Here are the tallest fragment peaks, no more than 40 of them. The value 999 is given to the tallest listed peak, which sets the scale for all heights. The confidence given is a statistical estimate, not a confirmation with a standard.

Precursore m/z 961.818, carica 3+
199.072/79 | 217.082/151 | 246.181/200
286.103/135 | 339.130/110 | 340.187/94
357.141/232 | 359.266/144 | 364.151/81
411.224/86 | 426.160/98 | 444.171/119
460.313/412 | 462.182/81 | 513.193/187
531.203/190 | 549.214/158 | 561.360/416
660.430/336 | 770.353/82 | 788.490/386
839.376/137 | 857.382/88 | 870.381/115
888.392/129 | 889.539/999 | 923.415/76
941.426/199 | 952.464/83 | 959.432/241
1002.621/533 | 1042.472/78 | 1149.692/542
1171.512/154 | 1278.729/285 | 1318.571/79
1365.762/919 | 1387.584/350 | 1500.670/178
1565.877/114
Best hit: ESSASSPELATEESISEFLTQVTTLVK
Estimated probability: 99%
Could also be: n/a
Modifications: none; Monoisotopic mass: 2882.4284 Da; Matched intensity: 91%; Bonds covered: 17 of 26; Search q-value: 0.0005; Measured neutral mass: 2882.432 Da
Ion assignments: 889.54 y8, 1365.76 y12, 1149.69 y10, 1002.62 y9, 561.36 y5, 460.31 y4, 788.49 y7, 1387.58 b14-H2O, 660.43 y6, 1278.73 y11, 959.43 b10, 357.14 b4-H2O, 246.18 y2, 941.43 b10-H2O, 531.20 b6-H2O, 1500.67 b15-H2O, 549.21 b6, 1171.51 b12-H2O, 217.08 b2, 359.27 y3, 286.10 b3-H2O, 888.39 b9, 444.17 b5-H2O, 870.38 b9-H2O, 1565.88 y14, 340.19 internal PEL, 411.22 internal PELA, 462.18 b5, 364.15 internal SEF, 199.07 b2-H2O, 1318.57 b13, 1042.47 b11-H2O

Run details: The sample was prepared from Arabidopsis thaliana. Recorded for this sample: strain: Col-0; material: root; treatment: biotin 150 µM, 1 h; extract: streptavidin pull-down of biotinylated proteins. Proteins were proteolysed with trypsin. Spectra were acquired on Q Exactive HF. Fragment m/z values are singly charged equivalents where a charge could be assigned, and as recorded otherwise.